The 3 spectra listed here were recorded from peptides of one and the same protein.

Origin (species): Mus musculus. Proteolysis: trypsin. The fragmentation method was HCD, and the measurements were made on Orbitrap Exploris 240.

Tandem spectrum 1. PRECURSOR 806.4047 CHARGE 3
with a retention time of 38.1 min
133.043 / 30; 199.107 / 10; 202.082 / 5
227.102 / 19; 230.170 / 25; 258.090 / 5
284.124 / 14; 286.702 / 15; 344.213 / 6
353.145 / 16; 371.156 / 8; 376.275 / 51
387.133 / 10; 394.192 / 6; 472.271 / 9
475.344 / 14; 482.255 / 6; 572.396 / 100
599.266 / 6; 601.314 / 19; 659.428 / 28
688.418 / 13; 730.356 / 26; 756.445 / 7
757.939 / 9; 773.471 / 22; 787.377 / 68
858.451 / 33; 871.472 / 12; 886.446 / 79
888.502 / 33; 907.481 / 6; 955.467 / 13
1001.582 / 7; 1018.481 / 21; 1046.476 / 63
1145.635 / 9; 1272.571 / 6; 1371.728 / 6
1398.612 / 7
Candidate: [TMT6plex]-NQQ[Deamidated]EGVC[Carbamidomethyl]PEGSIDNSPVK[TMT6plex]
Posterior probability: 95%
Assigned peaks: 376.28 [y1], 475.34 [y2], 572.40 [y3], 286.70 [y3^2], 659.43 [y4], 773.47 [y5], 888.50 [y6], 1001.58 [y7], 1145.64 [y9], 1371.73 [y11], 344.21 [b1], 472.27 [b2], 601.31 [b3], 730.36 [b4], 787.38 [b5], 886.45 [b6], 1046.48 [b7], 1272.57 [b9], 756.45 [y5-17], 871.47 [y6-17], 1398.61 [b11-18], 858.45 [a6], 1018.48 [a7], 199.11 [internal PE-28], 202.08 [internal NS], 227.10 [internal PE], 258.09 [internal C[Carbamidomethyl]P], 284.12 [internal PEG], 371.16 [internal PEGS], 387.13 [internal C[Carbamidomethyl]PE], 599.27 [internal PEGSID], 133.04 [immonium C(cam)], 230.17 [intact tag]

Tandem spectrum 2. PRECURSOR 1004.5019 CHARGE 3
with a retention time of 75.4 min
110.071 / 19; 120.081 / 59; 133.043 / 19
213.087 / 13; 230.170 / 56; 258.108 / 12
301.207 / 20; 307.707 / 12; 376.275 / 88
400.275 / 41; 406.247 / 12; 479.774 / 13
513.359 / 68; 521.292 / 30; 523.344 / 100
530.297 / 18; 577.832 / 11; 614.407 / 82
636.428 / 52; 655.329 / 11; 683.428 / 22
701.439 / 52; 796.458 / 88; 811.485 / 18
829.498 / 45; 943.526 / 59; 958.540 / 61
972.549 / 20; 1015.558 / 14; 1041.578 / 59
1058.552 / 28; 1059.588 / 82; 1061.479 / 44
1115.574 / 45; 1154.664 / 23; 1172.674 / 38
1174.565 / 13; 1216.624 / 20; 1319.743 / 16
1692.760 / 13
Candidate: [TMT6plex]-AVLTSQETLFGGSDC[Carbamidomethyl]TGN[Deamidated]FC[Carbamidomethyl]LFK[TMT6plex]
Posterior probability: 99%
Assigned peaks: 376.28 [y1], 523.34 [y2], 636.43 [y3], 796.46 [y4], 943.53 [y5], 1058.55 [y6], 1115.57 [y7], 1216.62 [y8], 1692.76 [y13], 301.21 [b1], 400.28 [b2], 513.36 [b3], 614.41 [b4], 701.44 [b5], 829.50 [b6], 958.54 [b7], 1059.59 [b8], 1172.67 [b9], 1319.74 [b10], 683.43 [b5-18], 811.49 [b6-18], 1041.58 [b8-18], 1154.66 [b9-18], 258.11 [internal QE], 120.08 [immonium F], 133.04 [immonium C(cam)], 230.17 [intact tag]

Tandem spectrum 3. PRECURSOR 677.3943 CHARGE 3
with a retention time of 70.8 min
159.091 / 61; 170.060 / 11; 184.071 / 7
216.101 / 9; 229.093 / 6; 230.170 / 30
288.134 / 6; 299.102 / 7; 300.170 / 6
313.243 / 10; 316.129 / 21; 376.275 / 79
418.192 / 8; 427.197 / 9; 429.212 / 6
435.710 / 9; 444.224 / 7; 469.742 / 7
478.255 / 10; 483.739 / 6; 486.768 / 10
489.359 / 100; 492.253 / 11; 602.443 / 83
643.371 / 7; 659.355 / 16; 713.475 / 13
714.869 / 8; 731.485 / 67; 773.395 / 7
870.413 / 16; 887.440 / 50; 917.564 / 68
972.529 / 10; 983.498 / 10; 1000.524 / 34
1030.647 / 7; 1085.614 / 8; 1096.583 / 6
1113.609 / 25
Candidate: NNGK[TMT6plex]EDLIWEILK[TMT6plex]
Posterior probability: 99%
Assigned peaks: 376.28 [y1], 489.36 [y2], 602.44 [y3], 731.49 [y4], 917.56 [y5], 1030.65 [y6], 229.09 [b2], 643.37 [b4], 887.44 [b6], 444.22 [b6^2], 1000.52 [b7], 1113.61 [b8], 714.87 [b10^2], 713.48 [y4-18], 870.41 [b6-17], 435.71 [b6-17^2], 983.50 [b7-17], 492.25 [b7-17^2], 1096.58 [b8-17], 972.53 [a7], 1085.61 [a8], 288.13 [internal WE-28], 300.17 [internal IW], 316.13 [internal WE], 429.21 [internal IWE], 659.36 [internal GK[TMT6plex]ED], 159.09 [immonium W], 230.17 [intact tag]

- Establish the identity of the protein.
  Serotransferrin (Tf, Q921I1).

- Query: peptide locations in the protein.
  NNGKEDLIWEILK (275-287), NQQEGVCPEGSIDNSPVK (344-361), AVLTSQETLFGGSDCTGNFCLFK (619-641).

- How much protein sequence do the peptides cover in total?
  Coverage 8% (54/697 residues).